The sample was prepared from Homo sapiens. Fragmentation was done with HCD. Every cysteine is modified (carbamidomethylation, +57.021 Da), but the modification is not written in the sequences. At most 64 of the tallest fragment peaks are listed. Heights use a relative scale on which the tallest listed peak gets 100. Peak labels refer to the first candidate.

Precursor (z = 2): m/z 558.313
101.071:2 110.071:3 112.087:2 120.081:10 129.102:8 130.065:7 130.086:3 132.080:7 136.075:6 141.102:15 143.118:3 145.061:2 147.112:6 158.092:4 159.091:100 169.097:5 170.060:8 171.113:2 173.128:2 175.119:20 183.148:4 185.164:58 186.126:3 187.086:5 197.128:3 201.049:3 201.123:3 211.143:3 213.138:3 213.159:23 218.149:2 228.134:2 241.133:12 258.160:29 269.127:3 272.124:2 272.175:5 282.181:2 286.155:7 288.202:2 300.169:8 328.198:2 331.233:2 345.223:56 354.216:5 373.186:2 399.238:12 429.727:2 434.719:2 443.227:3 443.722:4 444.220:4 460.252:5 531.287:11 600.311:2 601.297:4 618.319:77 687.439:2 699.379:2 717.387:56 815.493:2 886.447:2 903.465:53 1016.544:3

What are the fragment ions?
y1	175.119
y2	288.202
y3	345.223
y4	460.252
y5	531.287
y6	618.319
y7	717.387
y8	903.465
y9	1016.544
b2	213.159
b3	399.238
y1-NH3	158.092
y3-NH3	328.198
y4-NH3	443.227
y6-H2O	600.311
y6-NH3	601.297
y7-H2O	699.379
y8-NH3	886.447
y8-NH3^2	443.722
a2	185.164
internal-GL-CO	143.118
internal-GL	171.113
internal-WV-CO	258.160
internal-LW-CO	272.175
internal-WV	286.155
internal-LW	300.169
internal-WVS	373.186
internal-WVSA	444.220
immonium R-NH3	112.087
immonium W	159.091

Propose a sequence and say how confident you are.
VLWVSADGLR
P(correct): 99%

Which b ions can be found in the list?
b2 and b3.

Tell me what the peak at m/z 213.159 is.
mz=213.159; ion=b2; description=the first 2 residues (VL), charge 1+

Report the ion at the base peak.
For m/z 159.091, the assignment is immonium W: the immonium ion of tryptophan.